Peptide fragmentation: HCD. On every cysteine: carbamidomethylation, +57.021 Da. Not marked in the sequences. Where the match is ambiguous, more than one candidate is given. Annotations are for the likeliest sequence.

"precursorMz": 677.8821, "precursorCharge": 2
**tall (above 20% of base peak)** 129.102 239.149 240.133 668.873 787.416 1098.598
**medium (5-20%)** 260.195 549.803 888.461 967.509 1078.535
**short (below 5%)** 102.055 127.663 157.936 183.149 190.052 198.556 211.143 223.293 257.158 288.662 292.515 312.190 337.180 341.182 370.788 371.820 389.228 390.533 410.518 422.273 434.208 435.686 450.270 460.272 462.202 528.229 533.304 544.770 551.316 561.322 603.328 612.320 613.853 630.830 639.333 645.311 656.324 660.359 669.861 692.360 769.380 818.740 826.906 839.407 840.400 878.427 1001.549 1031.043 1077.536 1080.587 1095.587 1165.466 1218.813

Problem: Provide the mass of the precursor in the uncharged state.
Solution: The value is 1353.750 Da, the product of (m/z − 1.00728) and 2.

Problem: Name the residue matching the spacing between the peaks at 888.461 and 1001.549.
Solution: The peaks are 113.088 apart, matching leucine or isoleucine (L/I) with residue mass 113.084.

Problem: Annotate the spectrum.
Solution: 260.20 is y2, 460.27 is y4, 561.32 is y5, 787.42 is y7, 888.46 is y8, 1001.55 is y9, 1098.60 is y10, 549.80 is y10^2+, 613.85 is y11^2+, 257.16 is b2, 1080.59 is y10-H2O, 239.15 is b2-H2O, 240.13 is b2-NH3, 450.27 is b4-NH3, 551.32 is b5-NH3, 1078.54 is b10-NH3, 603.33 is b11-H2O^2+, 668.87 is precursor-H2O^2+, 183.15 is internal PI-CO, 211.14 is internal PI, 312.19 is internal PIT, 528.23 is internal PETAE, 639.33 is internal PITPET, 656.32 is internal PETAEK, 102.06 is immonium E

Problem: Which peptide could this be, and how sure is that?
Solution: QKPITPETAEKL
Reliability: 0.99
Alternative assignments: -